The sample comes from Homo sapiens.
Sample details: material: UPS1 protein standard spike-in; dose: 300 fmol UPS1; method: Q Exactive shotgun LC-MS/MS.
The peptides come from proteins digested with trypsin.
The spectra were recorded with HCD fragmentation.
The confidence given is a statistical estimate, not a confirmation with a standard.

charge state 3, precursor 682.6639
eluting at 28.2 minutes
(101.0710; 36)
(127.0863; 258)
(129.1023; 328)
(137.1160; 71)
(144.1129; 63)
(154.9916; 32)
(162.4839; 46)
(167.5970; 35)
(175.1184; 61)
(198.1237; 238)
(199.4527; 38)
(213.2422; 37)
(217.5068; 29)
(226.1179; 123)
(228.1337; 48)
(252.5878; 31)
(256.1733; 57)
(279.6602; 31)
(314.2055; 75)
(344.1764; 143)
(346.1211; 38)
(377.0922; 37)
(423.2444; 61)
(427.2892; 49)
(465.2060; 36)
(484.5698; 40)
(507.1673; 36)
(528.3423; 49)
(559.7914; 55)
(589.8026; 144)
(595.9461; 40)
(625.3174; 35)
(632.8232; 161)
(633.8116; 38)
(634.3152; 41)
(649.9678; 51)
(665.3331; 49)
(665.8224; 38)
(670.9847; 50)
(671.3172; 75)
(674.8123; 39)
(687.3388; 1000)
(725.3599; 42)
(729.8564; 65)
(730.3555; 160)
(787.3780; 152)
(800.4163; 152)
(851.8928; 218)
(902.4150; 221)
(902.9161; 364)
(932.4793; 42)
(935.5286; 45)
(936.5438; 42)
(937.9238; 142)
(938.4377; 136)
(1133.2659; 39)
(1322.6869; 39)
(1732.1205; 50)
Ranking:
1. (+43.01)-KATEDEGSEQKIPEATNR [0.98]
PTMs: carbamylation on the N-terminus
Theoretical neutral mass: 2044.9661 Da
Matched intensity: 50%
Protein match: Antithrombin-III (SERPINC1, P01008)
Residues: 61-78
Observed mass: 2044.970 Da
Fragment matches: 175.1184 = y1, 687.3388 = y6, 344.1764 = y6++, 800.4163 = y7, 665.3331 = y12++, 729.8564 = y13++, 787.3780 = y14++, 851.8928 = y15++, 902.4150 = y16++, 937.9238 = y17++, 226.1179 = b2-NH3, 671.3172 = b12-H2O++, 144.1129 = a1, 346.1211 = internal-TED, 101.0710 = imm Q, 902.9161 = y16++ 13C